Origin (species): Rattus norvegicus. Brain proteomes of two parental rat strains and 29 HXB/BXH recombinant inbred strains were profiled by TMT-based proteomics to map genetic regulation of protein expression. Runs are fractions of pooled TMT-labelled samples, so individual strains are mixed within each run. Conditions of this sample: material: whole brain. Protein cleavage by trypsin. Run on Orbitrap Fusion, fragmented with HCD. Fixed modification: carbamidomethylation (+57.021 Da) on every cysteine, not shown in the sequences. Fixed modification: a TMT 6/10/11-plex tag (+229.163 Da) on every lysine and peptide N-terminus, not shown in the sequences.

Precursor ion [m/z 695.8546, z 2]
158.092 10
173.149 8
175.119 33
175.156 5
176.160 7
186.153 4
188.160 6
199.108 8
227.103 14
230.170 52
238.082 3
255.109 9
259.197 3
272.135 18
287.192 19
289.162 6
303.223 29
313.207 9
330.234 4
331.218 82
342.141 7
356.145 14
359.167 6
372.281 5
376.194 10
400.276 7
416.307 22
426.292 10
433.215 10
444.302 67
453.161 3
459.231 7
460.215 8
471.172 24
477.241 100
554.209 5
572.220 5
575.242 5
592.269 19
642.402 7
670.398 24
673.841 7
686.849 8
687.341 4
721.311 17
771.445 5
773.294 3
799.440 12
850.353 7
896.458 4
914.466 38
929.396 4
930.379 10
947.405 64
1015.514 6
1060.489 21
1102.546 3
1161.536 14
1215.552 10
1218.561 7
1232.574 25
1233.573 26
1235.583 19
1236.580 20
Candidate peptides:
  TLPEEDTSNR, high, 99%
Mass error: +0.6 ppm
Share of listed intensity explained: 76%
Bond coverage: 9 of 9
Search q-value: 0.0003
Species: Rattus norvegicus
Precursor neutral mass: 1389.695 Da
Order not shown by the fragments: none
Annotation: 158.092 = y1-NH3; 175.119 = y1; 199.108 = internal-PE-CO; 227.103 = internal-PE; 230.170 = cleaved tag; 272.135 = y2-NH3; 289.162 = y2; 303.223 = a1; 331.218 = b1; 356.145 = internal-PEE; 359.167 = y3-NH3; 376.194 = y3; 416.307 = a2; 426.292 = b2-H2O; 444.302 = b2; 459.231 = y4-H2O; 460.215 = y4-NH3; 471.172 = internal-PEED; 477.241 = y4; 572.220 = internal-PEEDT; 575.242 = y5-NH3; 592.269 = y5; 642.402 = a4; 670.398 = b4; 686.849 = precursor-H2O^2; 687.341 = precursor-NH3^2; 721.311 = y6; 771.445 = a5; 799.440 = b5; 850.353 = y7; 896.458 = b6-H2O; 914.466 = b6; 929.396 = y8-H2O; 930.379 = y8-NH3; 947.405 = y8; 1015.514 = b7; 1060.489 = y9; 1102.546 = b8